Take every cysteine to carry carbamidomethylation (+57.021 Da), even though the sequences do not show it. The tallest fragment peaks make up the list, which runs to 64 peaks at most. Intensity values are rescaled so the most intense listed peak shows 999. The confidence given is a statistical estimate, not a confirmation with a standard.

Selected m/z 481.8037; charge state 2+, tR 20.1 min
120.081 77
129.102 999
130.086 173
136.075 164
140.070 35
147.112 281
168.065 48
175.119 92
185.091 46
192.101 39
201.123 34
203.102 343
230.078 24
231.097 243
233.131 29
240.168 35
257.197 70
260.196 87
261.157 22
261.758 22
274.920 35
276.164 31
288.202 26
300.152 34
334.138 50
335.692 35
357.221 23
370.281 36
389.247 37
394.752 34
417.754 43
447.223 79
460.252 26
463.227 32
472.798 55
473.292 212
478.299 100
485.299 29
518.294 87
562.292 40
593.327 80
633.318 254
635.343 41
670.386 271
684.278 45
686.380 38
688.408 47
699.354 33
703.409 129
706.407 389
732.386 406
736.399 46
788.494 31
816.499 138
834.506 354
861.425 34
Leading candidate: KKLDAFLK
Assignment confidence: high, 99%
Modified residues: none; Theoretical neutral mass: 961.5961 Da; Error: -3.3 ppm; Explained intensity: 57%; Bond coverage: 6 of 7; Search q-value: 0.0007; Protein match: Nucleolar protein dao-5 (dao-5, Q9XVS4); Position in protein: 33-40; Protein's organism: Caenorhabditis elegans; Residues the ladder does not order: A5-F6
Ion assignments:
129.10,y1-H2O
706.41,y6
834.51,y7
147.11,y1
473.29,p-NH3^2+
130.09,y1-NH3
816.50,b7
703.41,b6
478.30,y4
260.20,y2
593.33,y5
447.22,internal-LDAF
120.08,immonium F
257.20,b2
472.80,p-H2O^2+
334.14,internal-DAF
688.41,y6-H2O
417.75,y7^2+
686.38,b6-NH3
370.28,b3
240.17,b2-NH3
300.15,internal-LDA
788.49,a7
485.30,b4

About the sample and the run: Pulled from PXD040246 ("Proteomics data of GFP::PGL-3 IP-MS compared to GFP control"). Material from Caenorhabditis elegans was analysed. Experimental condition: material: embryos; treatment: heat stress (26 °C); extract: GFP-Trap immunoprecipitation. Proteolysis: trypsin. Data were collected with HCD fragmentation on Orbitrap Exploris 480.